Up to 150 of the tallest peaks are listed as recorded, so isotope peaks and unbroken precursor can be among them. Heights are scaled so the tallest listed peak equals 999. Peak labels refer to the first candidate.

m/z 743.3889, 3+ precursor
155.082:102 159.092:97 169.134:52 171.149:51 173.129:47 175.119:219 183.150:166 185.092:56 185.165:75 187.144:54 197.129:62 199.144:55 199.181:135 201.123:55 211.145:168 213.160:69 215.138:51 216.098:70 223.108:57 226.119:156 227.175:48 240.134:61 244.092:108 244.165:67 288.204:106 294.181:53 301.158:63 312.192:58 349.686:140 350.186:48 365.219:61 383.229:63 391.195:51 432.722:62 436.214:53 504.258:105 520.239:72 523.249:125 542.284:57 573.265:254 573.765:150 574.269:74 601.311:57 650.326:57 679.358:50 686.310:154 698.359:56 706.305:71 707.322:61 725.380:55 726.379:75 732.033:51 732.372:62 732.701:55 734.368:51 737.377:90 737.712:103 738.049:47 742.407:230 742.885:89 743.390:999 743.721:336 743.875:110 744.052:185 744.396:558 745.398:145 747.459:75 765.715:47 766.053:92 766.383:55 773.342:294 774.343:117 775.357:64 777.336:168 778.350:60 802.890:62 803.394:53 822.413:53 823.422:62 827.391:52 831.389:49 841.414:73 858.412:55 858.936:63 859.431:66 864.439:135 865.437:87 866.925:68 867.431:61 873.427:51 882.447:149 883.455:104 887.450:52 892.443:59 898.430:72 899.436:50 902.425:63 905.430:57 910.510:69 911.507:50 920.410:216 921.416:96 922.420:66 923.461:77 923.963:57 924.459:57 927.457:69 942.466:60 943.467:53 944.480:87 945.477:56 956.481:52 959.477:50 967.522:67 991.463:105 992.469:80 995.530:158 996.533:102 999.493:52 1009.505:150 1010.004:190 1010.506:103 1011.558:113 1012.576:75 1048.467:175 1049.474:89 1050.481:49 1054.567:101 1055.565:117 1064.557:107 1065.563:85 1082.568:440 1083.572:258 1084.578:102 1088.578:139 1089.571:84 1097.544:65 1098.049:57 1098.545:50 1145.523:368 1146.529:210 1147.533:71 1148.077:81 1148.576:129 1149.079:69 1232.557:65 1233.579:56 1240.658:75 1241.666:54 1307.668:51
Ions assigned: 175.119 -> y1, 183.150 -> a2, 211.145 -> b2, 294.181 -> b3-18, 312.192 -> b3, 365.219 -> b4-18, 383.229 -> b4, 391.195 -> y3, 520.239 -> y4, 706.305 -> y6, 737.377 -> precursor-18^3, 737.712 -> precursor-18^3 M+1, 738.049 -> precursor-18^3 M+2, 743.390 -> precursor^3, 743.721 -> precursor^3 M+1, 744.052 -> precursor^3 M+2, 777.336 -> y7, 802.890 -> y14^2, 803.394 -> y14^2 M+1, 858.412 -> y15-17^2, 866.925 -> y15^2, 867.431 -> y15^2 M+1, 905.430 -> y8, 923.461 -> y16^2, 923.963 -> y16^2 M+1, 924.459 -> y16^2 M+2, 1009.505 -> y18^2, 1010.004 -> y18^2 M+1, 1010.506 -> y18^2 M+2
Interpretation: [Delta:H(2)C(2)]-LATALQKLEEAEKAADESER - high, 85% / another sequence or form - very low, 15%
Modified residues: an acetaldehyde adduct on the N-terminus
Error: +5.2 ppm
Bond coverage: 11 of 19
Neutral mass: 2227.145 Da
Order taken from the database: L1-A2, K7-E12, A15-D16, S18-E19

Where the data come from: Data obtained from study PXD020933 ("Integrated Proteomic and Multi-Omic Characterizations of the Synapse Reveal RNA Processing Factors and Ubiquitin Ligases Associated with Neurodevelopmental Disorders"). Species in the dataset: Homo sapiens and Mus musculus. Recorded for this sample: strain: hiPSC-derived induced neurons; material: induced neurons; time: 3 weeks; extract: postsynaptic density fraction. Peptides were generated by digestion with trypsin. Measured on Q Exactive (HCD).